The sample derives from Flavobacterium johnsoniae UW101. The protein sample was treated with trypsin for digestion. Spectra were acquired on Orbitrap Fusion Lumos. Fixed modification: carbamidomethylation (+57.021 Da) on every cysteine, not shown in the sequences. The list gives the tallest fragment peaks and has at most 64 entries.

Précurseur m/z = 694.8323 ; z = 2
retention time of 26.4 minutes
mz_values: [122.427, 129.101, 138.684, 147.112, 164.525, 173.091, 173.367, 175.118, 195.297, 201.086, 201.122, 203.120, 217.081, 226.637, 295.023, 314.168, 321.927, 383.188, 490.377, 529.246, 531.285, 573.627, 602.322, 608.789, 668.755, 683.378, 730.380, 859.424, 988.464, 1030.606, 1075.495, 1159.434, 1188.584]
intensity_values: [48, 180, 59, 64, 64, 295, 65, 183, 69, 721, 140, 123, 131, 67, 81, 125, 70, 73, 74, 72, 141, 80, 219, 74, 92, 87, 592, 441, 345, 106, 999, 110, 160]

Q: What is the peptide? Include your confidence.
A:
  AEISEEGAANLER, probability 99%

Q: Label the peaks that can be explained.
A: y1 = 175.118, y4 = 531.285, y5 = 602.322, y7 = 730.380, y8 = 859.424, y9 = 988.464, y10 = 1075.495, y11 = 1188.584, b2 = 201.086, b3 = 314.168, y10-H2O 2+ = 529.246, b4-H2O = 383.188, a2 = 173.091, int(IS) = 201.122, int(SE) = 217.081

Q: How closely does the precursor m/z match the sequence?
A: The computed m/z is 694.8362; the error is therefore -5.7 ppm.

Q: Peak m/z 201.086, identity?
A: The peak at m/z 201.086 is assigned to b2, which represents the first 2 residues (AE), charge 1+.